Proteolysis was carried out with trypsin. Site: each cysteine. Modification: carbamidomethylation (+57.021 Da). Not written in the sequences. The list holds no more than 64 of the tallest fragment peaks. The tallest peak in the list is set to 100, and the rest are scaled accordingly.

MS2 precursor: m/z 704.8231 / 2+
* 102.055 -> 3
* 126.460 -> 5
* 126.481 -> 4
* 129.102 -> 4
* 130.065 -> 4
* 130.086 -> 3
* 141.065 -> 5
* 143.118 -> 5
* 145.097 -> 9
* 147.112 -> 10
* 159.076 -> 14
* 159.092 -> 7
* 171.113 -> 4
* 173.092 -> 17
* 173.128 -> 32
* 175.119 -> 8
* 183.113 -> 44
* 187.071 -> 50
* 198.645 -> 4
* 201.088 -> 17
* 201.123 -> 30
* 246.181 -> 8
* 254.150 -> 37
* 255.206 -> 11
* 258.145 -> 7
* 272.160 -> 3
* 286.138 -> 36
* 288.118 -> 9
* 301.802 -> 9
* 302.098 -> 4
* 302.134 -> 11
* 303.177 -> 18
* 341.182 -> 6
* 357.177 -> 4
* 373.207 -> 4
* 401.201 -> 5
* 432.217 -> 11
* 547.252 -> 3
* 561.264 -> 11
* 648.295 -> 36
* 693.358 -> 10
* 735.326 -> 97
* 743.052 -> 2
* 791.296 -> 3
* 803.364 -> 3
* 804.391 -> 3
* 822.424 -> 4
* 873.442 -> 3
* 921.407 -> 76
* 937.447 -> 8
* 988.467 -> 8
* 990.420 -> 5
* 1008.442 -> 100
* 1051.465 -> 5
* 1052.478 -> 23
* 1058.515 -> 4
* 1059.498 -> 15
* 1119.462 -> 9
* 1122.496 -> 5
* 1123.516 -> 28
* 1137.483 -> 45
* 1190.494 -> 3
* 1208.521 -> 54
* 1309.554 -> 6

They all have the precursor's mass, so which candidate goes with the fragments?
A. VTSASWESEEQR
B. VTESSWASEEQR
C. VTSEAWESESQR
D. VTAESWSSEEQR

D. Matches among the b and y ions: 8 for A, 8 for B, 8 for C and 14 for D.

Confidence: 99%
Assignments:
175.12	y_1 +R
303.18	y_2 +Q
432.22	y_3 +E
561.26	y_4 +E
648.30	y_5 +S
735.33	y_6 +S
921.41	y_7 +W
1008.44	y_8 +S
1137.48	y_9 +E
1208.52	y_10 +A
1309.55	y_11 +T
201.12	b_2 +VT
272.16	b_3 +A
401.20	b_4 +E
990.42	y_8-H2O
1119.46	y_9-H2O
1190.49	y_10-H2O
183.11	b_2-H2O
254.15	b_3-H2O
173.13	a_2
373.21	a_4
145.10	internal TA-CO
173.09	internal TA
201.09	internal AE
288.12	internal AES
302.13	internal TAE
102.06	immonium E
159.09	immonium W